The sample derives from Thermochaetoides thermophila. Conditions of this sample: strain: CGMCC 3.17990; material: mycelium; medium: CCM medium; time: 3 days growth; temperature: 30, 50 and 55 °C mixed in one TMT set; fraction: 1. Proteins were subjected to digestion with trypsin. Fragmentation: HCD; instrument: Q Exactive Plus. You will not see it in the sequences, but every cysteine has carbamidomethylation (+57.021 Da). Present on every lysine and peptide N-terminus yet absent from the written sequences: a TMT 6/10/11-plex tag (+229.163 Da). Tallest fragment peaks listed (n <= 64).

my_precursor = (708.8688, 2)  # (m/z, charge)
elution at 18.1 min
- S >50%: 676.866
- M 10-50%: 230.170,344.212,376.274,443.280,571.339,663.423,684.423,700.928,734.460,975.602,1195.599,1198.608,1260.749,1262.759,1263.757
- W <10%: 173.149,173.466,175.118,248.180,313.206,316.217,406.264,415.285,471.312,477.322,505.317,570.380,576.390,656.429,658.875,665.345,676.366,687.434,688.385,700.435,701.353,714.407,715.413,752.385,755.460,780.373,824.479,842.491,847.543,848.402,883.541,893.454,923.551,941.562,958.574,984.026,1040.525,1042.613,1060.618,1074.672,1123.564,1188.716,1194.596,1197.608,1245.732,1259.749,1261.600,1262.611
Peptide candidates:
* M[+15.9949]FIDCEK 90%
Molecular formula: C56[13C]8H103N11[15N]2O18S2; Precursor error: +2.5 ppm; Intensity explained: 33%; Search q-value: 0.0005; Protein's organism: Chaetomium thermophilum; Measured neutral mass: 1415.723 Da; Order not shown by the fragments: none
Interpreted peaks: 676.87: prec-CH4SO²⁺, 230.17: intact tag, 376.27: y1, 665.35: y3, 688.39: b4-CH4SO, 1040.53: y6, 780.37: y4, 893.45: y5, 505.32: y2, 752.39: b4
Likely interfering peptide: NVQLASVTK (2+), giving 443.28: b2, 477.32: y2, 571.34: b3, 576.39: y3, 663.42: y4, 684.42: b4, 734.46: y5, 755.46: b5, 842.49: b6, 847.54: y6, 941.56: b7, 975.60: y7, 1042.61: b8, 1074.67: y8